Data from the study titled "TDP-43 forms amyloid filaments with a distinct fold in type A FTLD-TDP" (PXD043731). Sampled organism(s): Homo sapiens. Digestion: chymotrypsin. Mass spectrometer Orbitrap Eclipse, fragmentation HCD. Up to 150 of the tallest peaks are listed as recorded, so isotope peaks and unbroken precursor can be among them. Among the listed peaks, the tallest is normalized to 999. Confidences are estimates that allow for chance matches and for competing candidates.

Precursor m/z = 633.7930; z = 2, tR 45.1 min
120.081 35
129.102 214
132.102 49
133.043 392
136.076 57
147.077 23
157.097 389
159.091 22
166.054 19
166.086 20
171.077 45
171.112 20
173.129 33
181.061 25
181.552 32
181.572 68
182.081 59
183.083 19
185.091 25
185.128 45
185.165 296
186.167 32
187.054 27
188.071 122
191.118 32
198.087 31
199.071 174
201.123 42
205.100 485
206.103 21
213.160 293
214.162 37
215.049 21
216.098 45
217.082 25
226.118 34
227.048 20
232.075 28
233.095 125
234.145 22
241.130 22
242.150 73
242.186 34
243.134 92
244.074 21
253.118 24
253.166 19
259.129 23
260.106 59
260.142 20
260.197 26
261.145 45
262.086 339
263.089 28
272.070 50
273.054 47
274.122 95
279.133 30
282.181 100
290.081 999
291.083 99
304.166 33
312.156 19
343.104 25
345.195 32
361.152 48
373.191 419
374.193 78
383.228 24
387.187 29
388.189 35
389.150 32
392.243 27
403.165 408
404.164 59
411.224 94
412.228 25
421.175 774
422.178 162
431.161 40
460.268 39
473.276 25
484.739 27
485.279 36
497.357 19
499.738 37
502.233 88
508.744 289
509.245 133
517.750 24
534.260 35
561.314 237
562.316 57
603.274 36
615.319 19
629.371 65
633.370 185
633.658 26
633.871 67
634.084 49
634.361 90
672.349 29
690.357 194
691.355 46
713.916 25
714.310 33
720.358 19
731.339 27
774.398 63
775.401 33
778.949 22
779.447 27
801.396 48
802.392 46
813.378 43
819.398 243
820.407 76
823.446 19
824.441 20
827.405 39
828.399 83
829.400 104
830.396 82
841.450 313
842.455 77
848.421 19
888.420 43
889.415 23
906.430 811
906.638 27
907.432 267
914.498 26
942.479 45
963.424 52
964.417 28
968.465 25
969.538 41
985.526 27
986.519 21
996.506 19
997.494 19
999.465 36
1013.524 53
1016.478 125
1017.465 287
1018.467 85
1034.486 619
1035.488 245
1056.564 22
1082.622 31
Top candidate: TMQSEETRVW
Confidence: confident, 99%
Lower-ranked matches: -
Elemental formula: C53H83N15O19S
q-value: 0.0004
From protein: Calcium/calmodulin-dependent protein kinase type II subunit delta (CAMK2D, Q13557)
Protein positions: 446-455
Species: Homo sapiens
Measured neutral mass: 1265.571 Da
Order not shown by the fragments: T1-M2
Peaks accounted for: immonium W = 159.091; y1 = 205.100; y1 13C = 206.103; b2 = 233.095; y2 = 304.166; b3 = 361.152; b4-NH3 = 431.161; y3 = 460.268; y8-H2O++ = 508.744; y8-H2O++ 13C = 509.245; y8++ = 517.750; y4 = 561.314; y4 13C = 562.316; y5-H2O = 672.349; y5 = 690.357; y5 13C = 691.355; y6-H2O = 801.396; y6 = 819.398; y6 13C = 820.407; y7-H2O = 888.420; y7-H2O 13C = 889.415; y7 = 906.430; y7 13C = 907.432; b8 = 963.424; y8-H2O = 1016.478; y8-NH3 = 1017.465; y8-NH3 13C = 1018.467; y8 = 1034.486; y8 13C = 1035.488